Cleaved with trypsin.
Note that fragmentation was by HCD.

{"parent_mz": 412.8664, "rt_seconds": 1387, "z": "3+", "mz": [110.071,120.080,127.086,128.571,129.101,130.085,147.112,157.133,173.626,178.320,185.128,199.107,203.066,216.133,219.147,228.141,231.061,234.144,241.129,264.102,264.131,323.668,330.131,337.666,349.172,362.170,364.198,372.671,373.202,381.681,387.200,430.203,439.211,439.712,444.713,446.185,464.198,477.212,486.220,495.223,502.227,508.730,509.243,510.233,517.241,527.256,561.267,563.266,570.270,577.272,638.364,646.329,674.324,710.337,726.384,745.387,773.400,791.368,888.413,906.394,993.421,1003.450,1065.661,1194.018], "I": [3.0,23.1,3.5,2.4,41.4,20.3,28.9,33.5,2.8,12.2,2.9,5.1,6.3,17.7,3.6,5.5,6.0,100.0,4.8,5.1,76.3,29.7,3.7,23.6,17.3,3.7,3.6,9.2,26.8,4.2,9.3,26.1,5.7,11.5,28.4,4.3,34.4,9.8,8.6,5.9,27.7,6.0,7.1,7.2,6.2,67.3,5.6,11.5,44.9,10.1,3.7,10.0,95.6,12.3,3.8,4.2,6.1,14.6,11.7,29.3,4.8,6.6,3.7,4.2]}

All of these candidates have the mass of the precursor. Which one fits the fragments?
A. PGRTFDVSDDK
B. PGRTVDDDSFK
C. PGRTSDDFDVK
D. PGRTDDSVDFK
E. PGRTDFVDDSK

Option E. Matching the b and y ions to the spectrum gives 8 for A, 2 for B, 2 for C, 5 for D and 17 for E.

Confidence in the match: near certain, 99%
Assigned peaks:
120.080  immonium F
127.086  a2
129.101  y1-H2O
130.085  y1-NH3
147.112  y1
203.066  int. DS
216.133  y2-H2O
231.061  int. DD
234.144  y2
264.131  b5 2+
330.131  int. VDD
337.666  b6 2+
349.172  y3
362.170  int. DFV
387.200  b7 2+
430.203  int. GRTD
444.713  b8 2+
446.185  y4-H2O
464.198  y4
502.227  b9 2+
509.243  b5-H2O
510.233  b5-NH3
527.256  b5
561.267  y10-H2O 2+
563.266  y5
570.270  y10 2+
646.329  a6
674.324  b6
710.337  y6
773.400  b7
888.413  b8
1003.450  b9